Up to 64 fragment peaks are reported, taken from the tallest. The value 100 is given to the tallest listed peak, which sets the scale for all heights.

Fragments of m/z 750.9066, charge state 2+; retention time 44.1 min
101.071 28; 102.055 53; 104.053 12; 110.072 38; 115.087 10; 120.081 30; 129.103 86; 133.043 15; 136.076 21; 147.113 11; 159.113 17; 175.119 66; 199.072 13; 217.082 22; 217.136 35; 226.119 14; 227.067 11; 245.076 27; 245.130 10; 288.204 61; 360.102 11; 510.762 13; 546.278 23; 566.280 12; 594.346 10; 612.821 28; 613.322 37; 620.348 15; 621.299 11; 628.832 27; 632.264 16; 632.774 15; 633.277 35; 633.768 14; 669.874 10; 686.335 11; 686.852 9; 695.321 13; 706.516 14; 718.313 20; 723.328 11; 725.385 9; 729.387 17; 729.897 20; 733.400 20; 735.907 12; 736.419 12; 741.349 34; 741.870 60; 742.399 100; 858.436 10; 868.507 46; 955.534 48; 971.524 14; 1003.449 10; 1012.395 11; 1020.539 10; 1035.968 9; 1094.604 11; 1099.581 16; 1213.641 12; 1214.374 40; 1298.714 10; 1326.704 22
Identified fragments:
175.12	y1 +R
288.20	y2 +L
868.51	y7
955.53	y8 +S
620.35	y10++ +QR
546.28	b4
858.44	b7 +SPQ
971.52	b8 +L
1099.58	b9 +Q
1326.70	b11 +NL
1094.60	y9-NH3
742.40	precursor-NH3++
101.07	immonium Q
120.08	immonium F
Best hit: FNQRSPQLQNLR
Confidence in the match: confident
Other possibilities: n/a
Chemical formula: C64H105N23O19 | Monoisotopic mass: 1499.7957 Da | Matched intensity: 33% | Bonds covered: 8 of 11 | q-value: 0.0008 | Observed mass: 1499.799 Da

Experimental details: Conditions of this sample: material: tempeh; extract: SDS lysate, S-Trap tryptic peptides. The proteins underwent trypsin digestion. Mass spectrometer: Orbitrap Exploris 480. Fragmentation method: HCD.